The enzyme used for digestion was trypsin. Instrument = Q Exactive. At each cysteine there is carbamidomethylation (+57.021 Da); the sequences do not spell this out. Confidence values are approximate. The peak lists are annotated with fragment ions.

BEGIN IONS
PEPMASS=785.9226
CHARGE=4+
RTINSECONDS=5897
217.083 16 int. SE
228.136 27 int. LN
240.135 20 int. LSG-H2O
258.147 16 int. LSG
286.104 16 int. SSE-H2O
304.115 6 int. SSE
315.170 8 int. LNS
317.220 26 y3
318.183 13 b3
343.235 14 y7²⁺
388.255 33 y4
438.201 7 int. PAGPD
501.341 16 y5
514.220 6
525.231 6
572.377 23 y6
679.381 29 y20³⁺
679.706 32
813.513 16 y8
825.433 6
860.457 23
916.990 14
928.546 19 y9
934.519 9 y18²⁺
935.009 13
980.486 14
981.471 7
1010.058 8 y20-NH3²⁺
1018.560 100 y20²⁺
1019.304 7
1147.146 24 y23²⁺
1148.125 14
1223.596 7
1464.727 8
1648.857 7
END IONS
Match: GFLNSSELSGLPAGPDREGSLKDQLALAIGK
Certainty: 90%
Competing matches: n/a
Mods: none
Elemental formula: C137H226N38O46
Calculated mass: 3139.6513 Da
Intensity explained: 73%
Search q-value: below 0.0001
Observed mass: 3139.661 Da